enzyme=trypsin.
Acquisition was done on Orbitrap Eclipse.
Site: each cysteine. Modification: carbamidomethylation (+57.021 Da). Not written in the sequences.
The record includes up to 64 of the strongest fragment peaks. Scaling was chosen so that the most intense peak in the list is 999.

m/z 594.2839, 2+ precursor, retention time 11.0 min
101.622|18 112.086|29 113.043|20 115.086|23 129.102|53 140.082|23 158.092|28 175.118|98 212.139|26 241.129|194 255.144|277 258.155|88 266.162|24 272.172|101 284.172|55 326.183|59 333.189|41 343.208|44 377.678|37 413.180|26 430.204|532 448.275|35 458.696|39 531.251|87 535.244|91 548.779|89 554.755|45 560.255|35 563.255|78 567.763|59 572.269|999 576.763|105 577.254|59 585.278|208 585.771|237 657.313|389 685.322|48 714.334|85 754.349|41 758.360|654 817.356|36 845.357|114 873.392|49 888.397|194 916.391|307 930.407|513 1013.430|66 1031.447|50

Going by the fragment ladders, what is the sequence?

The precursor sits at m/z 594.2839 with charge 2+, so the neutral mass is 1186.553 Da.

In the y series, reading runs from the C-terminus and begins at water plus a proton (19.018):
y1 175.118: +156.100 = R
y2 272.172: +97.054 = P
y3 343.208: +71.036 = A
y5 560.255: +217.047 = possibly C(+57.02) + G
y6 657.313: +97.058 = P
y7 758.360: +101.047 = T
y8 873.392: +115.032 = D
y9 930.407: +57.015 = G
Subtract the last y ion from the whole peptide (MH+): 257.15 = possibly E + K, or R + T

Beginning at a proton (1.007), read the b ions from the N-terminus:
b2 258.155: +257.148 = possibly E + K, or R + T
b4 430.204: +172.049 = possibly D + G
b5 531.251: +101.047 = T
b7 685.322: +154.071 = possibly G + P
b8 845.357: +160.035 = C(+57.02)
b9 916.391: +71.034 = A
Delta mass, final b ion to full peptide (MH+ minus water): 253.16 = possibly P + R

From b 685.322, y 560.255 and the neutral mass: 57.01 = G

Combined: <257.148>GDTPGCAPR. These steps give only the mass of each gap.

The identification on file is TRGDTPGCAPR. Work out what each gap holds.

The gap of 257.148 is TR, calculated 257.149.
Peptide mass: 1186.551 Da (calculated).

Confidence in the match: 99%
Peak annotations: imm R-NH3 112.086, y1-NH3 158.092, y1 175.118, b2-NH3 241.129, y2-NH3 255.144, b2 258.155, y2 272.172, y3-NH3 326.183, y3 343.208, b4-NH3 413.180, b4 430.204, b9^2 458.696, b5 531.251, y10-NH3^2 535.244, y5 560.255, prec-H2O^2 585.278, prec-NH3^2 585.771, y6 657.313, b7 685.322, y7 758.360, a8 817.356, b8 845.357, y8 873.392, a9 888.397, b9 916.391, y9 930.407